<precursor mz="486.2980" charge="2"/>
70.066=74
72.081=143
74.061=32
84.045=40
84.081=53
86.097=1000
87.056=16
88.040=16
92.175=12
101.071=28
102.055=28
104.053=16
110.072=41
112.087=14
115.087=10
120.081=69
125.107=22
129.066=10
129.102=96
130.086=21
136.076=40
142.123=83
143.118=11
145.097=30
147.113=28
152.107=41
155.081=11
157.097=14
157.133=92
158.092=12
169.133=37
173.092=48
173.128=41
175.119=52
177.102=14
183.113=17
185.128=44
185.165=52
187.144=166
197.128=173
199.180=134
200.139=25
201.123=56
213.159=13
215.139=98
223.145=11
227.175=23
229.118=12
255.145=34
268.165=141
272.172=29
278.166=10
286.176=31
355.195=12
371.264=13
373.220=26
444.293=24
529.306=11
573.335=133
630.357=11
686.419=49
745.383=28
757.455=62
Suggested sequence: SLVIAELAR (80%) or something else (20%)
Interpreted peaks:
- 72.081: imm V
- 84.045: imm E-H2O
- 86.097: imm L/I
- 102.055: imm E
- 112.087: imm R-NH3
- 158.092: y1-NH3
- 173.128: a2
- 175.119: y1
- 183.113: b2-H2O
- 201.123: b2

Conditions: Sample species: Aliivibrio salmonicida LFI1238. Experimental condition: strain: LFI1238; medium: minimal medium with 1% beta-chitin as sole carbon source; time: mid-exponential phase. Cleaved with trypsin. Instrument: Q Exactive (fragmentation by HCD).